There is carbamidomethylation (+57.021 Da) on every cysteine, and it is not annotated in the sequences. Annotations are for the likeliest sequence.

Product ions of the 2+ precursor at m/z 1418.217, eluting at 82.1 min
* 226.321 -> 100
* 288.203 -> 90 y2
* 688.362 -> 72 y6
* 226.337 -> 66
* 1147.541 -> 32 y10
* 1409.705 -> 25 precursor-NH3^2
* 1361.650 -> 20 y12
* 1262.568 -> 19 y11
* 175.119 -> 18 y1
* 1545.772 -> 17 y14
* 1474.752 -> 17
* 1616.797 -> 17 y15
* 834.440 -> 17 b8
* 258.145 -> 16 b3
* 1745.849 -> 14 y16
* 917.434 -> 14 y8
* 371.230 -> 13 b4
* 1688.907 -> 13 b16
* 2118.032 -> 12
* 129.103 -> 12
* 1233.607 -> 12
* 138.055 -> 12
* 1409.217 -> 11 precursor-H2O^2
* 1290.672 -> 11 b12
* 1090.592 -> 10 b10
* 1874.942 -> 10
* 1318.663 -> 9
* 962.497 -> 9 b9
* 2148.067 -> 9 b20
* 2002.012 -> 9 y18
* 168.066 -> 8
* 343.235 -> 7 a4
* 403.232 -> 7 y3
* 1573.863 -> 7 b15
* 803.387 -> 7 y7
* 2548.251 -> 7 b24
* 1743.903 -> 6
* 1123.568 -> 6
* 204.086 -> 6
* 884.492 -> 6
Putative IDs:
  SLGLYGKDQKEAALVDMVNDGVEDLR (prob. 0.99)
PTMs: none
Elemental formula: C121H199N33O43S
Calculated mass: 2834.4120 Da
Intensity explained: 64%
Order taken from the database: S1-G3, Y5-D8, A13-L14, M17-V18, G21-E23

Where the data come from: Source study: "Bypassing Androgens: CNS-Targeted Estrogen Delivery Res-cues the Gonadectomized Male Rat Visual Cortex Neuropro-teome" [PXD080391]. Organism: Rattus norvegicus. The sample: strain: Brown Norway; material: visual cortex. The proteins had been digested by trypsin. MS instrument: Orbitrap Exploris 480.